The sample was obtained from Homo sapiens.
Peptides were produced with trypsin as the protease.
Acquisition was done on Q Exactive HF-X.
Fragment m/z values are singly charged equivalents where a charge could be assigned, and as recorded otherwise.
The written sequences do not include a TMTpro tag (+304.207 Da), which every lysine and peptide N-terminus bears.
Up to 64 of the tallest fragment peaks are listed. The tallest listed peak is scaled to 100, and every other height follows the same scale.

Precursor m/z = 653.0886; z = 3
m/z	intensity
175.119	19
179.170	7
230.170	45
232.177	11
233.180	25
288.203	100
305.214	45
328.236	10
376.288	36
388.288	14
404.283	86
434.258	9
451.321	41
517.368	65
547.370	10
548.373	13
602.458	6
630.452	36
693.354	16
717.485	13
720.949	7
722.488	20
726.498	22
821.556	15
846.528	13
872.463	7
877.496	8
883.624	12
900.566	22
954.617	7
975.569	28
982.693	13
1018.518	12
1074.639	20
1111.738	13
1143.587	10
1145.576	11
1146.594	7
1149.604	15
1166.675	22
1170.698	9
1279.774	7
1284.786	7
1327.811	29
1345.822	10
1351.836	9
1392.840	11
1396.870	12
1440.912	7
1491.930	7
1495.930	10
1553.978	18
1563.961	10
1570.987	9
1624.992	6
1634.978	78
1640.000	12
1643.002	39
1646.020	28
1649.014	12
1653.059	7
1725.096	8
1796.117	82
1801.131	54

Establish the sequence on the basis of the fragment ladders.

Precursor neutral mass is 1956.244 Da (m/z 653.0886, charge state 3+).

Starting from water plus a proton (19.018), the y series reads from the C-terminus:
y1 451.321: +432.303 = K(+304.21)
y2 883.624: +432.303 = K(+304.21)
y3 982.693: +99.069 = V
y4 1111.738: +129.045 = E
y6 1327.811: +216.073 = a gap that fits D + T, or E + S (order open)
y8 1553.978: +226.167 = possibly L/I + L/I
Subtract the last y ion from the whole peptide (MH+): 403.27 = V with the terminal +304.21

b ions in order from the N-terminus, measured from a proton (1.007):
b1 404.283: +403.276 = V with the terminal +304.21
b2 517.368: +113.085 = L/I
b3 630.452: +113.084 = L/I
b4 717.485: +87.033 = S
b5 846.528: +129.043 = E
b6 975.569: +129.041 = E
b7 1074.639: +99.070 = V
Subtracting water and the last b ion from MH+: 864.60 = possibly K(+304.21) + K(+304.21)

The spectrum is assigned to VLISEEVKK, calculated mass 1956.244 Da. Note that the steps do not separate L from I.

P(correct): 99%
Explained peaks: 305.214 (intact tag), 376.288 (a1), 404.283 (b1), 451.321 (y1), 517.368 (b2), 547.370 (y4-H2O++), 602.458 (a3), 630.452 (b3), 717.485 (b4), 720.949 (y7++), 846.528 (b5), 883.624 (y2), 975.569 (b6), 982.693 (y3), 1074.639 (b7), 1111.738 (y4), 1327.811 (y6), 1553.978 (y8)